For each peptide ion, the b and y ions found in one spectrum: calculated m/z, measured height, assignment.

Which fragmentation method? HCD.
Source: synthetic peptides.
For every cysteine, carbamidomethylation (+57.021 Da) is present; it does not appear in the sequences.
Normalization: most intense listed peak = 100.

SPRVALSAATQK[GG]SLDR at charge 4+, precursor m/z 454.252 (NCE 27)
175.12 15 <y1>
185.09 5 <b2>
220.63 4 <b4^2>
256.15 18 <b5^2>
290.15 13 <y2>
312.70 9 <b6^2>
341.19 4 <b3>
356.21 4 <b7^2>
366.70 9 <y5^2>
391.73 3 <b8^2>
403.23 17 <y3>
427.25 3 <b9^2>
430.73 13 <y6^2>
440.26 12 <b4>
481.26 35 <y7^2>
490.26 63 <y4>
511.30 100 <b5>
516.78 41 <y8^2>
552.29 18 <y9^2>
576.32 4 <y15^3>
595.81 32 <y10^2>
624.38 46 <b6>
652.35 3 <y11^2>
711.41 17 <b7>
732.40 33 <y5>
782.45 10 <b8>
853.49 5 <b9>
860.46 20 <y6>
961.51 16 <y7>
1032.54 4 <y8>

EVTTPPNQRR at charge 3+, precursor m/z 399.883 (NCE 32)
175.12 12 <y1>
229.12 2 <b2>
335.69 31 <y5^2>
384.22 100 <y6^2>
434.74 18 <y7^2>
485.26 33 <y8^2>
534.80 2 <y9^2>
573.32 1 <y4>
670.37 10 <y5>
767.43 7 <y6>

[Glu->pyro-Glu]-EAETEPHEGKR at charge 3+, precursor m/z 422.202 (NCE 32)
175.12 11 <y1>
180.62 1 <y3^2>
183.08 20 <b2>
303.21 1 <y2>
312.12 5 <b3>
313.67 35 <y5^2>
360.24 15 <y3>
362.20 100 <y6^2>
413.17 3 <b4>
426.72 3 <y7^2>
477.24 15 <y8^2>
489.28 22 <y4>
541.76 5 <y9^2>
626.34 13 <y5>
723.39 23 <y6>
852.43 1 <y7>

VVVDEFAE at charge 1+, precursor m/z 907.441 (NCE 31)
148.06 10 <y1>
199.14 100 <b2>
219.10 14 <y2>
298.21 20 <b3>
366.17 16 <y3>
413.24 39 <b4>
495.21 5 <y4>
542.28 35 <b5>
689.35 11 <b6>
760.39 2 <b7>

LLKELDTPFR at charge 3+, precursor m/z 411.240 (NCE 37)
175.12 60 <y1>
210.12 22 <y3^2>
227.18 5 <b2>
322.19 44 <y2>
355.27 2 <b3>
419.24 100 <y3>
484.31 14 <b4>
503.27 6 <y8^2>
520.29 45 <y4>
597.40 3 <b5>
635.31 12 <y5>
712.42 3 <b6>
748.40 14 <y6>
877.44 25 <y7>
1005.54 1 <y8>

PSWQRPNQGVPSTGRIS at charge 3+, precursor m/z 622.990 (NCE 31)
106.05 2 <y1>
185.09 11 <b2>
359.20 31 <y7^2>
432.26 2 <y4>
433.72 1 <b7^2>
497.75 4 <b8^2>
526.26 39 <b9^2>
533.30 6 <y5>
575.79 15 <b10^2>
620.34 11 <y6>
655.33 5 <b5>
684.87 7 <y13^2>
717.39 100 <y7>
748.90 9 <y14^2>
816.46 2 <y8>
841.94 24 <y15^2>
866.43 2 <b7>
873.48 4 <y9>
885.46 39 <y16^2>
1051.51 7 <b9>
1150.58 10 <b10>